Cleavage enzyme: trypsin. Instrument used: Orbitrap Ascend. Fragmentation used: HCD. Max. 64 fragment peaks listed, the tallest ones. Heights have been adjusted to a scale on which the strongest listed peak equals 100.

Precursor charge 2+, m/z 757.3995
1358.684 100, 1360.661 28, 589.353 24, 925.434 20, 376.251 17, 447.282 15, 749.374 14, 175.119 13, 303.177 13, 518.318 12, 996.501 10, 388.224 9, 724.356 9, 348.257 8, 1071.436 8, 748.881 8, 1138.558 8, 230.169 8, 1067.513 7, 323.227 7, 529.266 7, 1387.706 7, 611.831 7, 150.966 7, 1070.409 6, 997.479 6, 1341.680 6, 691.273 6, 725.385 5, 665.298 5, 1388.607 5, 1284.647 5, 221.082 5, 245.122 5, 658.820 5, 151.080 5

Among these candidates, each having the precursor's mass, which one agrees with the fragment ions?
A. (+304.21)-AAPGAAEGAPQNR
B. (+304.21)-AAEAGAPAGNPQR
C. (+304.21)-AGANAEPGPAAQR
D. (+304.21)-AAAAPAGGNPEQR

(+304.21)-AAAAPAGGNPEQR, listed as D.

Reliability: 99%
Matched peaks: 175.119 -> y1, 303.177 -> y2, 348.257 -> a1, 376.251 -> b1, 447.282 -> b2, 518.318 -> b3, 529.266 -> y4, 589.353 -> b4, 748.881 -> prec-NH3²⁺, 925.434 -> y9, 996.501 -> y10, 1067.513 -> y11, 1138.558 -> y12